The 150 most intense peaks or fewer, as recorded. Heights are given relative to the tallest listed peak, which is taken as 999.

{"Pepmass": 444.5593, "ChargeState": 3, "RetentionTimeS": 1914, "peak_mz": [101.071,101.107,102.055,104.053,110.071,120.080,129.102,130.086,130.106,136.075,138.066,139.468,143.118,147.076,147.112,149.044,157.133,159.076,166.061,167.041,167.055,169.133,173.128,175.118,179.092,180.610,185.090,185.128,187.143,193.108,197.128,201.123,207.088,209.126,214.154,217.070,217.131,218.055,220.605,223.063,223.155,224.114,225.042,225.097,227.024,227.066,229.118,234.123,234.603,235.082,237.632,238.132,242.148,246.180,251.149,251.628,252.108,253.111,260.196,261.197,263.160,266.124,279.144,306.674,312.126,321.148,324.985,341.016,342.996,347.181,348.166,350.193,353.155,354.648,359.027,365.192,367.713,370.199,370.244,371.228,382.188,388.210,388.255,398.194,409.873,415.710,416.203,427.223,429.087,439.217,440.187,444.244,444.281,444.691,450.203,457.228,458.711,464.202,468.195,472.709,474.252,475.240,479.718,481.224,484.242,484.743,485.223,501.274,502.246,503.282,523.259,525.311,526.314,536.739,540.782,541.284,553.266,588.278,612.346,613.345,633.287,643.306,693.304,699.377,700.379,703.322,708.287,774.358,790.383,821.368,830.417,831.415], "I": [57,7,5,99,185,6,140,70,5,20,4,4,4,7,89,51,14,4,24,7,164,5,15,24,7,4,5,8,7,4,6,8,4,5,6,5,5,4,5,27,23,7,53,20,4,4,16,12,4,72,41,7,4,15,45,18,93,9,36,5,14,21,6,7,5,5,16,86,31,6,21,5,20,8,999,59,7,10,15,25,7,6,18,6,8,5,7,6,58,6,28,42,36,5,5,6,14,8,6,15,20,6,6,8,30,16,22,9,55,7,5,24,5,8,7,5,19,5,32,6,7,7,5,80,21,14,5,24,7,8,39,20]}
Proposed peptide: NHLHMSSHQLK - 0.99
Formula: C56H90N20O16S; Calculated monoisotopic mass: 1330.6564 Da; Intensity explained: 41%; Bond coverage: 9 of 10; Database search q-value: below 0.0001; Protein's organism: Saccharomyces cerevisiae; Neutral mass: 1330.656 Da
Ion assignments: 147.11 -> y1; 260.20 -> y2; 388.26 -> y3; 525.31 -> y4; 263.16 -> y4++; 612.35 -> y5; 306.67 -> y5++; 699.38 -> y6; 350.19 -> y6++; 830.42 -> y7; 415.71 -> y7++; 484.24 -> y8++; 540.78 -> y9++; 252.11 -> b2; 365.19 -> b3; 502.25 -> b4; 251.63 -> b4++; 633.29 -> b5; 472.71 -> b8++; 536.74 -> b9++; 129.10 -> y1-H2O; 130.09 -> y1-NH3; 370.24 -> y3-H2O; 371.23 -> y3-NH3; 475.24 -> y8-H2O++; 235.08 -> b2-NH3; 347.18 -> b3-H2O; 348.17 -> b3-NH3; 485.22 -> b4-NH3; 464.20 -> b8-NH3++; 224.11 -> a2; 474.25 -> a4; 353.16 -> int SHQ; 382.19 -> int LHM; 388.21 -> int HLH; 440.19 -> int SSHQ; 101.07 -> Q immonium; 101.11 -> K immonium; 104.05 -> M immonium; 110.07 -> H immonium; 130.11 -> y1-H2O isotope; 253.11 -> b2 isotope; 261.20 -> y2 isotope; 484.74 -> y8++ isotope; 526.31 -> y4 isotope; 541.28 -> y9++ isotope; 613.35 -> y5 isotope; 700.38 -> y6 isotope; 831.42 -> y7 isotope

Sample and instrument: The analysed material came from Saccharomyces cerevisiae. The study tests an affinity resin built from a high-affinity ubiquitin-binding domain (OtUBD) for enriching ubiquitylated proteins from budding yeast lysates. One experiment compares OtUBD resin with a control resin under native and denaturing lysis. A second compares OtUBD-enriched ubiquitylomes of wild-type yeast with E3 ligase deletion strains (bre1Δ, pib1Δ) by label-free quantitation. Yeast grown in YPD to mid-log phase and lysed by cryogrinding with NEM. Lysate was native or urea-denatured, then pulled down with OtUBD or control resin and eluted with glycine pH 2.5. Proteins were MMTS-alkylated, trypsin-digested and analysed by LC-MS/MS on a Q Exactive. Sample conditions: material: whole cell lysate, affinity pulldown eluate; medium: YPD; time: mid-exponential phase. Protease used: trypsin. The data come from Q Exactive.